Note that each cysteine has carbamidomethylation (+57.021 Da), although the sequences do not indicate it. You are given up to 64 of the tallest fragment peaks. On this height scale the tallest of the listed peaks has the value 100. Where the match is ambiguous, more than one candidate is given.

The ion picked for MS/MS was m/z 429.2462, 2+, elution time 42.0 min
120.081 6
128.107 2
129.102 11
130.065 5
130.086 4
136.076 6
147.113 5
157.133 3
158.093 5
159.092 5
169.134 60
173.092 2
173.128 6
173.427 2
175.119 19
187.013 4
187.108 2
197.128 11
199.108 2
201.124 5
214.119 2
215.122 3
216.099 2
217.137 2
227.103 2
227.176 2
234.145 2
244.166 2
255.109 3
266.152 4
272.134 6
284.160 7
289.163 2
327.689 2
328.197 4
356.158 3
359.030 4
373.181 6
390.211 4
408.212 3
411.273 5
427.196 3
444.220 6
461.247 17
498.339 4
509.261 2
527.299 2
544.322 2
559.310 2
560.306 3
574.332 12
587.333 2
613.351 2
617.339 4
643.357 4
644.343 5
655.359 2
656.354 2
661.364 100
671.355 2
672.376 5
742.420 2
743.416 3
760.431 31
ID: PVSIATNR
Chance of being right: 99%
Modifications: none
Elemental formula: C36H64N12O12
Calculated mass: 856.4767 Da
Precursor error: +1.4 ppm
Matched intensity: 71%
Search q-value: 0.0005
Protein: Nuclear pore complex protein Nup153 (NUP153, P49790)
Position in protein: 372-379
Protein's organism: Homo sapiens
Peak annotations: 661.364 y(6), 169.134 a(2), 760.431 y(7), 175.119 y(1), 461.247 y(4), 574.332 y(5), 197.128 b(2), 284.160 b(3), 173.128 int. SI-CO, 272.134 y(2)-NH3, 444.220 y(4)-NH3, 373.181 y(3)-NH3, 158.093 y(1)-NH3, 644.343 y(6)-NH3, 201.124 int. SI, 390.211 y(3), 266.152 b(3)-H2O, 643.357 y(6)-H2O, 216.099 int. TN, 742.420 y(7)-H2O, 173.092 int. AT, 289.163 y(2), 187.108 int. VS

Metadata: Organism: Homo sapiens. Enzymatic digestion was performed using trypsin. Run on Orbitrap Fusion, fragmented with HCD.